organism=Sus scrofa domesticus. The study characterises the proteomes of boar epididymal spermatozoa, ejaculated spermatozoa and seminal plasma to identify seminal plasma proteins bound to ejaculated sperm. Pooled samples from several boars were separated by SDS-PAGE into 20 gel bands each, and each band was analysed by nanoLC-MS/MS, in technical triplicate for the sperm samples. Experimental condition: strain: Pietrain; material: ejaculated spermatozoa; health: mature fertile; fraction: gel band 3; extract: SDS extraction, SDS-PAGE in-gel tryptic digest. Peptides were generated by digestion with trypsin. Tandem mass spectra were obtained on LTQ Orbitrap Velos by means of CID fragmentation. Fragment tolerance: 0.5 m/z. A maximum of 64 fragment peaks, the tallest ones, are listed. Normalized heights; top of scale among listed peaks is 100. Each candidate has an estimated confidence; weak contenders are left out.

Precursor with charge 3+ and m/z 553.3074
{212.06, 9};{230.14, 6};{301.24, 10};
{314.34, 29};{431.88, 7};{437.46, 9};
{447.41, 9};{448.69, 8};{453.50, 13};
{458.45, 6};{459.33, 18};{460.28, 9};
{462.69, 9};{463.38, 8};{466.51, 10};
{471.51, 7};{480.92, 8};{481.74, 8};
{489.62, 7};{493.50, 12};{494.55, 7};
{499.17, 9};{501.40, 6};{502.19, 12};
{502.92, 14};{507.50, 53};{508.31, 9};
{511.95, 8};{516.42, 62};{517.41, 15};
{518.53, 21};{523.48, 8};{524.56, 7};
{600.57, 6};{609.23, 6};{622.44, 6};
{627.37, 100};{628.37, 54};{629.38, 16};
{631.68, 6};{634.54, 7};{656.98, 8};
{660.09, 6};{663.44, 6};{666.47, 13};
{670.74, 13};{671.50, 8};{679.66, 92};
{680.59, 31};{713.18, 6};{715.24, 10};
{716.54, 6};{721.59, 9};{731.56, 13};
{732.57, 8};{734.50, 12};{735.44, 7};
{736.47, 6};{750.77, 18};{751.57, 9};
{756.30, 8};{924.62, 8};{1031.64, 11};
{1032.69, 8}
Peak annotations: 459.33: y4, 627.37: y6 +PA, 314.34: y6++, 924.62: y9 +PTV, 679.66: y13++, 453.50: y13+++, 715.24: y14++ +A, 750.77: y15++ +A, 230.14: b3 +ASA, 301.24: b4 +A, 663.44: b7 +PHK, 734.50: b8 +A, 1031.64: b11 +PTV, 516.42: b11++, 600.57: b13++ +PA, 716.54: b8-H2O, 507.50: b11-H2O++, 628.37: y6 iso1, 735.44: b8 iso1, 1032.69: b11 iso1
Suggested sequence: ASAAPHKAPTVPAPSQK
Estimated confidence: high
Mods: none
Elemental formula: C73H120N22O22
Theoretical neutral mass: 1656.8948 Da
Intensity explained: 56%
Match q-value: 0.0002
Order not shown by the fragments: A1-S2, P5-K7, P9-V11, P12-A13, P14-K17